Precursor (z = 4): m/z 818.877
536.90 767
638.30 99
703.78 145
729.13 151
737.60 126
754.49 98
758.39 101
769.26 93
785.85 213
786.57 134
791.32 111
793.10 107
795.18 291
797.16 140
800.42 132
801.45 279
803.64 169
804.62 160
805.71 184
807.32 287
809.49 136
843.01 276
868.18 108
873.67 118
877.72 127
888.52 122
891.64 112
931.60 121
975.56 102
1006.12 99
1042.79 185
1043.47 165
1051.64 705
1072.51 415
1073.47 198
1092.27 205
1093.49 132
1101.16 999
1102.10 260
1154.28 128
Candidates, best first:
1. ADFLAGLNQADKETNPGEDDVPSSYSEQFK (90%)
PTMs: none; Molecular formula: C141H210N36O54; Precursor neutral mass: 3271.479 Da
Annotated peaks:
y5 638.30
y6 801.45
y7 888.52
y8 975.56
y9 1072.51
y9^2 536.90
y15^2 843.01
b15^2 795.18
b20^2 1051.64
b21^2 1101.16
y9 iso1 1073.47

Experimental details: Organisms in this study: Bathymodiolus thermophilus and Bathymodiolus azoricus. Recorded for this sample: material: gill tissue. Proteolytic enzyme: trypsin. Fragment m/z values are accurate only to about 0.5.